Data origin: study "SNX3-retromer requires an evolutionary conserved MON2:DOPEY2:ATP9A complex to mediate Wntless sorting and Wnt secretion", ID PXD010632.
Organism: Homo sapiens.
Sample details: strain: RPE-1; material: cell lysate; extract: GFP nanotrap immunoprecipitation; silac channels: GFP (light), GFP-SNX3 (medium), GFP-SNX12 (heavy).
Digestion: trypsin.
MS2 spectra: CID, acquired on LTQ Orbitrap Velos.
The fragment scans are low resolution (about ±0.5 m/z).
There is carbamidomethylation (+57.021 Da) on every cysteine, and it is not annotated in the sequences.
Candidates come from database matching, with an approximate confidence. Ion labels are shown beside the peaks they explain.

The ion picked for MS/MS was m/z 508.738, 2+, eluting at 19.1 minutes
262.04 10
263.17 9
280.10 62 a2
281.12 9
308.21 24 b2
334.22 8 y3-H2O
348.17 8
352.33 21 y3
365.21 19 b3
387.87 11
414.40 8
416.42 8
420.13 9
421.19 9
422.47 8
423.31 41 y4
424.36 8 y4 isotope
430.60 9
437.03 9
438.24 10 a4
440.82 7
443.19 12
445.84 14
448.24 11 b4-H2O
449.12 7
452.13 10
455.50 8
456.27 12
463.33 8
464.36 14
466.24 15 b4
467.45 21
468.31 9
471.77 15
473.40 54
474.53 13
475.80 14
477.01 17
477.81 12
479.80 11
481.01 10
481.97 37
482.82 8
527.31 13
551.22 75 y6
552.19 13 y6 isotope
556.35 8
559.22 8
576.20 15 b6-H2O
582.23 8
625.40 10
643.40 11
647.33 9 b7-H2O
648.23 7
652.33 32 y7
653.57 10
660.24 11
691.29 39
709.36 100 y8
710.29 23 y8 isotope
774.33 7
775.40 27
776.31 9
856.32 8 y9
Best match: CFGTGAAGNR[Label:13C(6)]
Match confidence: confident, 99%
Molecular formula: C34[13C]6H63N15O14S
Monoisotopic mass: 1015.4601 Da
Intensity explained: 45%
Bond coverage: 6 of 9
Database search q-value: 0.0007
Source protein: DNA-dependent protein kinase catalytic subunit (PRKDC, P78527)
Position in protein: 1312-1321
Organism: Homo sapiens
Order taken from the database: G5-A6, G8-R10